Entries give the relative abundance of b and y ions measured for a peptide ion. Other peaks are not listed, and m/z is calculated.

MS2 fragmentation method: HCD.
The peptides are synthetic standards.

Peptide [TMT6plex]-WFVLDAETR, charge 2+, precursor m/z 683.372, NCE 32
[175.119,220] <y1>
[276.167,979] <y2>
[405.209,20] <y3>
[416.250,350] <b1>
[476.246,999] <y4>
[563.318,220] <b2>
[591.273,60] <y5>
[662.386,300] <b3>
[704.357,100] <y6>
[775.470,150] <b4>
[803.426,120] <y7>
[890.497,809] <b5>
[950.494,320] <y8>
[961.534,170] <b6>
[1090.577,430] <b7>
[1191.625,60] <b8>

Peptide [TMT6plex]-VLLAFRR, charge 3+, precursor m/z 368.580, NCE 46
[175.119,889] <y1>
[239.648,10] <y3++>
[275.166,20] <y4++>
[329.239,999] <b1>
[331.708,30] <y5++>
[388.250,20] <y6++>
[442.323,280] <b2>
[549.326,20] <y4>
[555.407,40] <b3>

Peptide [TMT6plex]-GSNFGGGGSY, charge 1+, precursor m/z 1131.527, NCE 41
[182.081,70] <y1>
[269.113,50] <y2>
[287.192,460] <b1>
[374.224,609] <b2>
[488.267,999] <b3>
[635.335,220] <b4>
[692.357,240] <b5>
[749.378,120] <b6>
[806.399,80] <b7>
[863.421,50] <b8>

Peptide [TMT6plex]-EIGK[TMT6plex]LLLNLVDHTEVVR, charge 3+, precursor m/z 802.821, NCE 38
[175.119,729] <y1>
[274.187,40] <y2>
[359.213,270] <b1>
[373.256,180] <y3>
[443.792,220] <b4++>
[472.297,150] <b2>
[500.334,509] <b5++>
[502.298,130] <y4>
[556.876,759] <b6++>
[603.346,150] <y5>
[613.418,480] <b7++>
[670.439,869] <b8++>
[726.981,470] <b9++>
[740.405,999] <y6>
[776.516,220] <b10++>
[834.029,769] <b11++>
[855.432,260] <y7>
[902.558,80] <b12++>
[939.572,60] <y14++>
[954.500,180] <y8>
[968.083,100] <y15++>
[1017.604,80] <b14++>
[1024.625,180] <y16++>
[1067.584,100] <y9>
[1112.744,60] <b6>
[1116.672,210] <b16++>
[1181.627,170] <y10>
[1294.711,170] <y11>

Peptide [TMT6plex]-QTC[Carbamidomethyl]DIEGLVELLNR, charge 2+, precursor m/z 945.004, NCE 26
[175.119,240] <y1>
[289.162,100] <y2>
[358.229,549] <b1>
[402.246,110] <y3>
[459.276,170] <b2>
[515.330,400] <y4>
[619.307,90] <b3>
[644.373,130] <y5>
[734.334,999] <b4>
[743.441,90] <y6>
[847.418,200] <b5>
[913.547,569] <y8>
[976.461,430] <b6>
[1033.482,110] <b7>
[1042.589,150] <y9>
[1146.566,180] <b8>
[1155.673,699] <y10>
[1245.635,160] <b9>
[1270.700,80] <y11>
[1374.677,380] <b10>
[1430.731,110] <y12>
[1487.761,90] <b11>
[1531.778,270] <y13>
[1600.845,70] <b12>
[1714.888,100] <b13>

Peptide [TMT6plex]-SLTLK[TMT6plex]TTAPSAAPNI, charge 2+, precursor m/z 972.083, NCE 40
[132.102,20] <y1>
[246.145,350] <y2>
[317.202,250] <b1>
[343.198,769] <y3>
[414.235,80] <y4>
[430.286,220] <b2>
[531.334,300] <b3>
[602.389,789] <b7++>
[637.908,999] <b8++>
[644.418,220] <b4>
[669.357,30] <y7>
[686.434,90] <b9++>
[729.950,869] <b10++>
[765.469,460] <b11++>
[800.987,190] <b12++>
[1001.676,270] <b5>
[1102.724,160] <b6>
[1203.771,190] <b7>
[1274.808,170] <b8>
[1458.893,40] <b10>
[1529.930,30] <b11>
[1600.967,10] <b12>

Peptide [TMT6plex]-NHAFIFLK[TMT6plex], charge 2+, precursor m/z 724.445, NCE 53
[344.213,999] <b1>
[376.276,240] <y1>
[481.272,579] <b2>
[489.360,80] <y2>
[552.309,350] <b3>
[636.428,30] <y3>
[699.378,80] <b4>
[812.462,20] <b5>

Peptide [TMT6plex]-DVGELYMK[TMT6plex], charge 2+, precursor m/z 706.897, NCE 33
[345.197,999] <b1>
[376.276,589] <y1>
[444.266,370] <b2>
[501.287,160] <b3>
[507.316,390] <y2>
[630.330,509] <b4>
[670.380,360] <y3>
[743.414,350] <b5>
[783.464,240] <y4>
[906.477,250] <b6>
[912.506,50] <y5>
[969.528,250] <y6>
[1037.517,110] <b7>
[1068.596,170] <y7>

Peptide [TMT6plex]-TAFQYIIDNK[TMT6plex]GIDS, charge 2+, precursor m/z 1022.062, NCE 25
[331.218,60] <b1>
[402.255,96] <b2>
[549.323,96] <b3>
[677.382,108] <b4>
[748.440,24] <y5>
[826.974,169] <b10++>
[840.445,108] <b5>
[855.485,48] <b11++>
[862.483,373] <y6>
[912.027,241] <b12++>
[953.529,108] <b6>
[969.540,999] <b13++>
[977.510,96] <y7>
[1066.613,84] <b7>
[1090.594,96] <y8>
[1181.640,241] <b8>
[1203.678,60] <y9>
[1366.742,36] <y10>
[1494.800,12] <y11>
[1641.869,12] <y12>

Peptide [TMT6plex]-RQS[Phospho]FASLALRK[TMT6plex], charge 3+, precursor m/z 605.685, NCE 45
[193.639,40] <b1++>
[257.669,40] <b2++>
[323.234,30] <y3++>
[358.753,60] <y4++>
[376.276,999] <y1>
[386.271,280] <b1>
[415.295,50] <y5++>
[458.811,50] <y6++>
[494.329,40] <y7++>
[514.330,50] <b2>
[532.377,30] <y2>
[567.863,90] <y8++>
[987.651,30] <y7>

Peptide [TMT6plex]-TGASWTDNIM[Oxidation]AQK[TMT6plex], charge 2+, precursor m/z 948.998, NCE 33
[331.218,450] <b1>
[376.276,999] <y1>
[388.239,215] <b2>
[459.276,588] <b3>
[504.334,450] <y2>
[546.308,529] <b4>
[575.371,627] <y3>
[722.407,215] <y4>
[732.388,353] <b5>
[833.435,196] <b6>
[835.491,59] <y5>
[1062.505,411] <b8>
[1064.561,59] <y7>
[1165.608,78] <y8>
[1175.589,294] <b9>
[1322.625,59] <b10>
[1438.720,78] <y10>
[1566.778,39] <y12>